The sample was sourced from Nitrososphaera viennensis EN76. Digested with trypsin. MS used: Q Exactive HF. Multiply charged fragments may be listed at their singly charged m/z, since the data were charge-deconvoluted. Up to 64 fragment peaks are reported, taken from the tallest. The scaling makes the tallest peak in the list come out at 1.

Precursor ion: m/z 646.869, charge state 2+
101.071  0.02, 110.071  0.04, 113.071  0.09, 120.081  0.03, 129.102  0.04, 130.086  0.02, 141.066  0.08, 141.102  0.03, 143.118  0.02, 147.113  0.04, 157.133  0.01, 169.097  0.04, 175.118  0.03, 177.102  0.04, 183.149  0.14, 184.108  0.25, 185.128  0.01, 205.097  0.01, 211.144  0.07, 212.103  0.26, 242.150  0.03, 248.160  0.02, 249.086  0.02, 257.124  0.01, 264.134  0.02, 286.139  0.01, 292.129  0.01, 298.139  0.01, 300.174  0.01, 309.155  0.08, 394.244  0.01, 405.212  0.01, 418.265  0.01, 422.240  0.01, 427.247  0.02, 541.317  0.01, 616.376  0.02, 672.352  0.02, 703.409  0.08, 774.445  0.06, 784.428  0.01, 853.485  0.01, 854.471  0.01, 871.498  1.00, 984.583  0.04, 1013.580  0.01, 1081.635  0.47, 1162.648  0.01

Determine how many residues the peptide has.
A total of 13 residues.

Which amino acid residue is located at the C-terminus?
Residue: arginine (R).

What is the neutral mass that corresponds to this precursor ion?
The expression (m/z − 1.00728) × 2 evaluates to 1291.723 Da.

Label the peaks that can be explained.
a1 113.071, b1 141.066, internal AP-CO 141.102, internal AP 169.097, y1 175.118, internal PL-CO 183.149, a2 184.108, internal PL 211.144, b2 212.103, internal AGL 242.150, b3-NH3 292.129, b3 309.155, a4 394.244, b4-NH3 405.212, b4 422.240, y9-H2O^2+ 427.247, y11^2+ 541.317, y6 616.376, y7 703.409, y8 774.445, y9-H2O 853.485, y9-NH3 854.471, y9 871.498, y10 984.583, y11 1081.635

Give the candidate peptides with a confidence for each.
(+26)-NAPLPASSAGLLR, fairly high